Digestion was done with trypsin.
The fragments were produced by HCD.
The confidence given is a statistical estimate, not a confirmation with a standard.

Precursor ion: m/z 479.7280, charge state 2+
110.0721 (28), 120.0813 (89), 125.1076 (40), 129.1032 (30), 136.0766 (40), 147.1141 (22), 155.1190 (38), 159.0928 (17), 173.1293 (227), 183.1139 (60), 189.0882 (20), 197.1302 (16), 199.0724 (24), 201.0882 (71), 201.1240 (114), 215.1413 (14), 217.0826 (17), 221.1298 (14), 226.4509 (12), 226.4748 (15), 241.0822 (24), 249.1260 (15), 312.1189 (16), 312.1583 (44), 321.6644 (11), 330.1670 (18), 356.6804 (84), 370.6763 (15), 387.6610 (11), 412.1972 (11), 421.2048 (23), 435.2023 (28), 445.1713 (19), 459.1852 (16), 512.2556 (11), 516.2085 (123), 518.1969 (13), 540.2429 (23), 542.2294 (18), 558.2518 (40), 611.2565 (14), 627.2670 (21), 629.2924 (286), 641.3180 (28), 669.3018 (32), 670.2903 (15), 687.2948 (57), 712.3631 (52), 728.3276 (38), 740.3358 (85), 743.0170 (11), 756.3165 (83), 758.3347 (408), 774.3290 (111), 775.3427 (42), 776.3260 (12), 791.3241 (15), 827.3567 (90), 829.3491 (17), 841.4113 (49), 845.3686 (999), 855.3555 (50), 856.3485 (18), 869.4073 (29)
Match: LSELGFAEA + a sodium ion in place of a proton (+21.982 Da) (site open)
P(correct): 90%
Marked peaks:
120.0813	F immonium
173.1293	a2+
183.1139	b2-H2O+
189.0882	internal SE-CO
199.0724	internal SE-H2O
201.1240	b2+
217.0826	internal SE
241.0822	y2+
312.1189	y3+
312.1583	b3-H2O+
330.1670	b3+
459.1852	y4+
516.2085	y5+
629.2924	y6+
758.3347	y7+
827.3567	y8-H2O+
841.4113	a8+
845.3686	y8+
869.4073	b8+